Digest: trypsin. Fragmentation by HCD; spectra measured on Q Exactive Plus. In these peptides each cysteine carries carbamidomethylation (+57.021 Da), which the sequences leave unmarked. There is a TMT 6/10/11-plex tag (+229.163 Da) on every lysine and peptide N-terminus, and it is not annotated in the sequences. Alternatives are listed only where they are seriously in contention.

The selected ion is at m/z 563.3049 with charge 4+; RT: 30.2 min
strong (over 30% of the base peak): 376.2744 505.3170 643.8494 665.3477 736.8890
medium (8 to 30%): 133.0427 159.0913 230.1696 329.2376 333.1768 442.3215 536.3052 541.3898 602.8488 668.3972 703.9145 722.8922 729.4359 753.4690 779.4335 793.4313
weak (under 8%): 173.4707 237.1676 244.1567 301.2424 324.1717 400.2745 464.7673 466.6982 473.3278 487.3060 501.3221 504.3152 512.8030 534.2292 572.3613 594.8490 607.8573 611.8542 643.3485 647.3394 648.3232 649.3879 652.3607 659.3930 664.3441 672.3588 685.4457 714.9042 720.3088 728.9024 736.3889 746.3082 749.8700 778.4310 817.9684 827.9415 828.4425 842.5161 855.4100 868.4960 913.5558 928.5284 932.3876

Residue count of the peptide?
The peptide is 14 residues long.

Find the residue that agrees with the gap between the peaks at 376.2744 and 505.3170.
Peak-to-peak difference 129.0426; matches glutamate (E), residue mass 129.0426.

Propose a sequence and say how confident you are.
VIVPDDRFDWLCEK
Est. probability: 99%

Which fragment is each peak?
133.0427 [imm C(cam)] | 159.0913 [imm W] | 230.1696 [cleaved tag] | 244.1567 [y2-18^2+] | 301.2424 [a1] | 324.1717 [y3-18^2+] | 329.2376 [b1] | 333.1768 [y3^2+] | 376.2744 [y1] | 442.3215 [b2] | 487.3060 [y2-18] | 505.3170 [y2] | 512.8030 [b7^2+] | 534.2292 [internal-DDRF] | 541.3898 [b3] | 643.8494 [b9^2+] | 647.3394 [y3-18] | 648.3232 [y3-17] | 665.3477 [y3] | 736.8890 [b10^2+] | 746.3082 [internal-PDDRFD] | 753.4690 [b5] | 778.4310 [y4] | 793.4313 [b11^2+] | 855.4100 [y11^2+] | 868.4960 [b6]
Looks chimeric with: ITQLNEILCK (3+), giving 536.3052 [y2] | 572.3613 [b3] | 649.3879 [y3] | 685.4457 [b4] | 928.5284 [b6]